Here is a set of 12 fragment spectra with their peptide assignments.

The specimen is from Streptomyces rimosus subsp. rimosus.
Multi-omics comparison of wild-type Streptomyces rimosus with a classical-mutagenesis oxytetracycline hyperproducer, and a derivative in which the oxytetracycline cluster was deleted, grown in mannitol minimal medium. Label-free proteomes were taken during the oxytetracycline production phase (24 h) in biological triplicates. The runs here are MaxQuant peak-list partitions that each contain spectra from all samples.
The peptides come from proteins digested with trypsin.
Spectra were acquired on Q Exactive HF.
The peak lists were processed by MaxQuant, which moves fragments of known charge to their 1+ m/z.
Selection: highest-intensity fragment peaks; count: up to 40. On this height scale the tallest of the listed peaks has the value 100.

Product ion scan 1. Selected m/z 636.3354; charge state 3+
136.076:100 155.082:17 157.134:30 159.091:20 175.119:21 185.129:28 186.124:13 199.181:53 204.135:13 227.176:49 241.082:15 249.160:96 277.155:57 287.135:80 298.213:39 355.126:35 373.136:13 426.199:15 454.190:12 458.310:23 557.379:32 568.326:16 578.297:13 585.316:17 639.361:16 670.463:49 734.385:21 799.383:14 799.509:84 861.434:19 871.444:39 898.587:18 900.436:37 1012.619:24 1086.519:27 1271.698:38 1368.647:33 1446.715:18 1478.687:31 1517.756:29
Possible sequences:
1) LLAIQGPGAWTC[Carbamidomethyl]AGGHLGK (prob. 99%)
Peak assignments:
m/z 199.181: a2
m/z 227.176: b2
m/z 298.213: b3
m/z 900.436: y9
m/z 1368.647: y14
m/z 1478.687: y15-H2O
m/z 1086.519: y10
m/z 159.091: imm. W
m/z 568.326: y6
m/z 639.361: y7
m/z 799.383: y8
m/z 186.124: y2-H2O
m/z 204.135: y2

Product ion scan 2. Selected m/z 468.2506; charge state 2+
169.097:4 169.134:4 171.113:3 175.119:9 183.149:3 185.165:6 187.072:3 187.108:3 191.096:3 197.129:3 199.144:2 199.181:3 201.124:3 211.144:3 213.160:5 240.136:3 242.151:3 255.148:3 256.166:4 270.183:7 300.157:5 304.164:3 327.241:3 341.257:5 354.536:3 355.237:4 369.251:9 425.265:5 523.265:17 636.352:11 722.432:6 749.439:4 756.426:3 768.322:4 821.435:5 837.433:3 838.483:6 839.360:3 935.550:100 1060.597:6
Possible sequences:
1) ADLINSFR (prob. 98%)
Peak assignments:
m/z 523.265: y4
m/z 636.352: y5
m/z 175.119: y1
m/z 300.157: b3
m/z 749.439: y6
m/z 187.072: b2

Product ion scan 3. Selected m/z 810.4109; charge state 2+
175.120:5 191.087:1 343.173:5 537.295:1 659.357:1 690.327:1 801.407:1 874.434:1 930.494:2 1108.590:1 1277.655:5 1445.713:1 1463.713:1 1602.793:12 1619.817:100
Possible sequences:
1) RADFAEIATQNVER (prob. 90%)
Peak assignments:
m/z 1619.817: p
m/z 343.173: b3
m/z 175.120: y1
m/z 1277.655: y11
m/z 930.494: y8
m/z 690.327: b6
m/z 1463.713: y13
m/z 874.434: b8
m/z 1445.713: b13
m/z 801.407: p-H2O++

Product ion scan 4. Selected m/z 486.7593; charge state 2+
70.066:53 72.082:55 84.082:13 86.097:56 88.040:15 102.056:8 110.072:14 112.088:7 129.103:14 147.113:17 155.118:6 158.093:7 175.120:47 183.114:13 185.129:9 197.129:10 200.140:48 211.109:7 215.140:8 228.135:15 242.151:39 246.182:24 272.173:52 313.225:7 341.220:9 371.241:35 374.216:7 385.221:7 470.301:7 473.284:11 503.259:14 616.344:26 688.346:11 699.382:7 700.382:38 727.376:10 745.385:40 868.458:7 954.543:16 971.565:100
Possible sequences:
1) NLEIEQAR (prob. 99%)
Peak assignments:
m/z 86.097: imm. L/I
m/z 200.140: a2
m/z 175.120: y1
m/z 745.385: y6
m/z 616.344: y5
m/z 228.135: b2
m/z 503.259: y4
m/z 102.056: imm. E
m/z 211.109: b2-NH3
m/z 112.088: imm. R-NH3
m/z 158.093: y1-NH3
m/z 374.216: y3

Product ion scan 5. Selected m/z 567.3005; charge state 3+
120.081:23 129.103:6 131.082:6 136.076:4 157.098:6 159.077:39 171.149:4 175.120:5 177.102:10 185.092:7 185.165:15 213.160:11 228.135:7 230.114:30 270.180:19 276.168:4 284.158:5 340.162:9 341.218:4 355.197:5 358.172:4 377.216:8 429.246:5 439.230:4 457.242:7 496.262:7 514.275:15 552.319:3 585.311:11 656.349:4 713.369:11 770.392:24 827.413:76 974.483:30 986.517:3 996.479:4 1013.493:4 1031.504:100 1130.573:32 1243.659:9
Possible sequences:
1) TGAAGVLVGFGGGAAHTTR (prob. 99%)
Peak assignments:
m/z 1031.504: y11
m/z 827.413: y9
m/z 159.077: b2
m/z 1130.573: y12
m/z 974.483: y10
m/z 230.114: b3
m/z 770.392: y8
m/z 120.081: imm. F
m/z 270.180: int. GVL
m/z 185.165: int. VL-CO
m/z 514.275: y4
m/z 585.311: y5
m/z 213.160: int. VL
m/z 713.369: y7
m/z 1243.659: y13
m/z 340.162: b5-H2O
m/z 377.216: y3
m/z 496.262: y4-H2O
m/z 228.135: int. AGV
m/z 457.242: b6
m/z 129.103: int. GV-CO
m/z 131.082: a2
m/z 157.098: int. GV
m/z 429.246: a6
m/z 175.120: y1
m/z 656.349: y6
m/z 341.218: int. AGVL
m/z 358.172: b5
m/z 439.230: b6-H2O
m/z 1013.493: y11-H2O
m/z 276.168: y2
m/z 552.319: b7-H2O

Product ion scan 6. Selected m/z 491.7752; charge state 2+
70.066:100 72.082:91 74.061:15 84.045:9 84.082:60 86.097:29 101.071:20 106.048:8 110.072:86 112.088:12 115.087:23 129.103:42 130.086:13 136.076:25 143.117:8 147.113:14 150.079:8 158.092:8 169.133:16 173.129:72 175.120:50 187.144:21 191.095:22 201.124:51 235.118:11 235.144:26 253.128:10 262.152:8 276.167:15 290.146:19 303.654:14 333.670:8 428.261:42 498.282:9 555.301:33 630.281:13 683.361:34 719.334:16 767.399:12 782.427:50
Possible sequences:
1) TVVQGHVSR (prob. 99%)
Peak assignments:
m/z 72.082: imm. V
m/z 110.072: imm. H
m/z 173.129: a2
m/z 201.124: b2
m/z 782.427: y7
m/z 175.120: y1
m/z 683.361: y6
m/z 555.301: y5
m/z 101.071: imm. Q
m/z 74.061: a1
m/z 112.088: imm. R-NH3
m/z 498.282: y4
m/z 84.045: imm. Q-NH3
m/z 333.670: y6-NH3++
m/z 262.152: y2
m/z 158.092: y1-NH3

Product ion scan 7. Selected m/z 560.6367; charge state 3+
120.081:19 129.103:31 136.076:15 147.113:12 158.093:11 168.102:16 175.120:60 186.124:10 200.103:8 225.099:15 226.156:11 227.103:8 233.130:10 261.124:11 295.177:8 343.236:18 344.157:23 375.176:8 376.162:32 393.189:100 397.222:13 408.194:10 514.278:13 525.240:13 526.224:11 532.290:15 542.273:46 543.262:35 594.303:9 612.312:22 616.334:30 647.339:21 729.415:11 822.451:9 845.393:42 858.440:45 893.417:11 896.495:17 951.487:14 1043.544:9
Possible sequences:
1) GRPVDSPLELGSEPVK (prob. 90%)
Peak assignments:
m/z 129.103: y1-H2O
m/z 616.334: y6
m/z 612.312: b6
m/z 343.236: y3
m/z 951.487: b9
m/z 147.113: y1
m/z 729.415: y7
m/z 822.451: b8
m/z 594.303: b6-H2O

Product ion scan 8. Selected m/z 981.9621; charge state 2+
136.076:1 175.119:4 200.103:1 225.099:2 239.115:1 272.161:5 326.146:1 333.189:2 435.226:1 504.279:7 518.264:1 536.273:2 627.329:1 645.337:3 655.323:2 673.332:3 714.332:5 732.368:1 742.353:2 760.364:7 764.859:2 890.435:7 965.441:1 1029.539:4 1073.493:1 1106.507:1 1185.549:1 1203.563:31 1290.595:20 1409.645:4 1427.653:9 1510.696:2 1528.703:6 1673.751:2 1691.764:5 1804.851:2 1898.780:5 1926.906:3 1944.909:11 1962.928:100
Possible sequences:
1) SAIYTHSPTDQQTAEASR (prob. 99%)
Peak assignments:
m/z 1962.928: p
m/z 1203.563: y11
m/z 1290.595: y12
m/z 1427.653: y13
m/z 760.364: b7
m/z 890.435: y8
m/z 1528.703: y14
m/z 1691.764: y15
m/z 272.161: b3
m/z 714.332: y13++
m/z 175.119: y1
m/z 1409.645: y13-H2O
m/z 673.332: b6
m/z 645.337: a6
m/z 655.323: b6-H2O
m/z 225.099: int. HS
m/z 1510.696: y14-H2O
m/z 1673.751: y15-H2O
m/z 333.189: y3
m/z 764.859: y14++
m/z 1804.851: y16
m/z 536.273: b5
m/z 742.353: b7-H2O
m/z 1073.493: b10
m/z 732.368: a7
m/z 239.115: int. TH
m/z 1106.507: y10
m/z 435.226: b4
m/z 1185.549: y11-H2O
m/z 518.264: b5-H2O
m/z 326.146: int. THS
m/z 136.076: imm. Y

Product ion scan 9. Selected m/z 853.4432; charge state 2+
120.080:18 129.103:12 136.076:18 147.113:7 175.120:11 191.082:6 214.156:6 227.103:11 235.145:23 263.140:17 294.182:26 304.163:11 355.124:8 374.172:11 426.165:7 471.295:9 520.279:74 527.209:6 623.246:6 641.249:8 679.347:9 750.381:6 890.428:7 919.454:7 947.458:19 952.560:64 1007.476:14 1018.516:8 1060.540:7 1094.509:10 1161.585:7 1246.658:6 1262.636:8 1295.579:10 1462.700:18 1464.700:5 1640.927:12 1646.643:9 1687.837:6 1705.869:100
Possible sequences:
1) [Gln->pyro-Glu]-QGDAATGGIPGPSTLKPR (prob. 90%)
Peak assignments:
m/z 952.560: y9
m/z 175.120: y1
m/z 355.124: b4
m/z 641.249: b8
m/z 426.165: b5
m/z 623.246: b8-H2O
m/z 527.209: b6

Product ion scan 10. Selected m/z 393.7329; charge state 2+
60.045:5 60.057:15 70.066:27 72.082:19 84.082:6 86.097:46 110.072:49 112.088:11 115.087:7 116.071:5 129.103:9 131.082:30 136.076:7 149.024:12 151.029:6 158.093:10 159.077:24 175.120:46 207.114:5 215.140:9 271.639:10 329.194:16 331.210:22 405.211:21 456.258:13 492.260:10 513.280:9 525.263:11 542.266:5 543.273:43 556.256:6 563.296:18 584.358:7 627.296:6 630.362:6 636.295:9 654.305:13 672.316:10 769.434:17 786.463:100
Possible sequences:
1) RIADGVR (prob. 95%)
Peak assignments:
m/z 786.463: p
m/z 86.097: imm. L/I
m/z 175.120: y1
m/z 331.210: y3
m/z 72.082: imm. V
m/z 456.258: b4
m/z 112.088: imm. R-NH3
m/z 158.093: y1-NH3
m/z 513.280: b5
m/z 630.362: y6

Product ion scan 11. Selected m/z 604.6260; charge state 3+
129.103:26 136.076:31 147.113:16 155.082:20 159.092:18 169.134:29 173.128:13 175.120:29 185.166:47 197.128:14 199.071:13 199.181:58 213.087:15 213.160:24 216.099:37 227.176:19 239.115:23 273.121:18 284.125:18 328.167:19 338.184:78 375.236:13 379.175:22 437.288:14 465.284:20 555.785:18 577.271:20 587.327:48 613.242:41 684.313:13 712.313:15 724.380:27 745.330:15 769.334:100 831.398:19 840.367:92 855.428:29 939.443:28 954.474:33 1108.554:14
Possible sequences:
1) IVAEDPFTVAGVC[Carbamidomethyl]DYR (prob. 99%)
Peak assignments:
m/z 769.334: y6
m/z 840.367: y7
m/z 338.184: y2
m/z 185.166: a2
m/z 613.242: y4
m/z 136.076: imm. Y
m/z 175.120: y1
m/z 855.428: b8-H2O
m/z 939.443: y8
m/z 213.160: b2
m/z 213.087: int. DP
m/z 712.313: y5

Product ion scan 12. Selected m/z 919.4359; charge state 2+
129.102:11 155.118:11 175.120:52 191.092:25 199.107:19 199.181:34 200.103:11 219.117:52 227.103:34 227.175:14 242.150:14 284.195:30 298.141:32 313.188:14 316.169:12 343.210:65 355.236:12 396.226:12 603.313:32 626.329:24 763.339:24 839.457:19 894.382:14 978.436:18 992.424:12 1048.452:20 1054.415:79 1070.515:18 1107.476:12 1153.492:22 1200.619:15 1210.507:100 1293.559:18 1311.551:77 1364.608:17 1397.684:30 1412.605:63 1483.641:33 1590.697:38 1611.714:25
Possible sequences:
1) LLGAATTGVC[Carbamidomethyl]MC[Carbamidomethyl]PTTER (prob. 99%)
Peak assignments:
m/z 1210.507: y10
m/z 1054.415: y8
m/z 1311.551: y11
m/z 1412.605: y12
m/z 175.120: y1
m/z 199.181: a2
m/z 1483.641: y13
m/z 603.313: y5
m/z 284.195: b3
m/z 1611.714: y15
m/z 763.339: y6
m/z 1153.492: y9
m/z 199.107: int. PT
m/z 1293.559: y11-H2O
m/z 313.188: int. LGAA
m/z 242.150: int. LGA
m/z 894.382: y7
m/z 227.175: b2
m/z 355.236: b4
m/z 200.103: int. GAA